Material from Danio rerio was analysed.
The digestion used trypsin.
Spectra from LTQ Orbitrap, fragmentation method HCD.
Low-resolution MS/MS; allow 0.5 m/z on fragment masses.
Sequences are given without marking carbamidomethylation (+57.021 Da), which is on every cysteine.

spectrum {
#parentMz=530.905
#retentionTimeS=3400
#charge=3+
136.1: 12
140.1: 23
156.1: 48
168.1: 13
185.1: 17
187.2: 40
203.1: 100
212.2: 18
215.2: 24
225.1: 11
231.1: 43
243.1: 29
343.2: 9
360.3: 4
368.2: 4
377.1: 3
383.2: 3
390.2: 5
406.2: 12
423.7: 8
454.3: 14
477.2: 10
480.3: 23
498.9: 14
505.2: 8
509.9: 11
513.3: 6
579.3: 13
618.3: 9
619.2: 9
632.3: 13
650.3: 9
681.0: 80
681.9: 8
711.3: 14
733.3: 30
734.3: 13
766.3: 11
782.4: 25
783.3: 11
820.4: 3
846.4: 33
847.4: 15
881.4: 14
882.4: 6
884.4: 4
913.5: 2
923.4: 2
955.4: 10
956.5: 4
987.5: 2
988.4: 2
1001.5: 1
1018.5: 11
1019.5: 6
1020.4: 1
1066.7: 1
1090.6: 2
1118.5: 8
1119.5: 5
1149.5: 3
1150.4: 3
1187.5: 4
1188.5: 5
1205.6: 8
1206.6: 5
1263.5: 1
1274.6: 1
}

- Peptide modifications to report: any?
  No modification to report.

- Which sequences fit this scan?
  1. TEPNMHVASFAYSH: 0.99

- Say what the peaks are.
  [(156.1, "y1"), (243.1, "y2"), (406.2, "y3"), (477.2, "y4"), (711.3, "y6"), (782.4, "y7"), (881.4, "y8"), (1018.5, "y9"), (509.9, "y9^2"), (1149.5, "y10"), (1263.5, "y11"), (632.3, "y11^2"), (681.0, "y12^2"), (454.3, "y12^3"), (231.1, "b2"), (225.1, "y2-H2O"), (203.1, "a2"), (136.1, "imm(Y)"), (783.3, "y7 13C"), (882.4, "y8 13C"), (1019.5, "y9 13C")]